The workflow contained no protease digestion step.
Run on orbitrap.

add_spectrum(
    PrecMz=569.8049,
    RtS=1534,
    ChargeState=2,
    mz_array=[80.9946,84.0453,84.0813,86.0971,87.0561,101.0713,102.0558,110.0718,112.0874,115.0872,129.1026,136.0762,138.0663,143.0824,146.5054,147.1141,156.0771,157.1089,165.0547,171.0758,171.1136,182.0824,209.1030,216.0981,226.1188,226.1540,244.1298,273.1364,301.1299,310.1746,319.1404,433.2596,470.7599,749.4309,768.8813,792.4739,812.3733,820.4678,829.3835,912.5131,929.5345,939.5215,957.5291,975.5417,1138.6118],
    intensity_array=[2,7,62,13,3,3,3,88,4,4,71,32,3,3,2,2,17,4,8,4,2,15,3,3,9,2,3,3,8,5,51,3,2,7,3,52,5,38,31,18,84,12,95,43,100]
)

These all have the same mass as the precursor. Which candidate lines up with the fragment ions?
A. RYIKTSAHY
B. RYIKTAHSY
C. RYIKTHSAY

RYIKTSAHY (A). Per candidate, the matched b and y ions number 6 for A, 3 for B and 3 for C.

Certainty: high
Peak annotations: 84.08 = immonium K-17, 86.10 = immonium L/I, 110.07 = immonium H, 112.09 = immonium R-17, 136.08 = immonium Y, 182.08 = y1, 301.13 = y2-18, 319.14 = y2, 433.26 = b3, 749.43 = b6, 792.47 = a7, 820.47 = b7, 929.53 = a8, 939.52 = b8-18, 957.53 = b8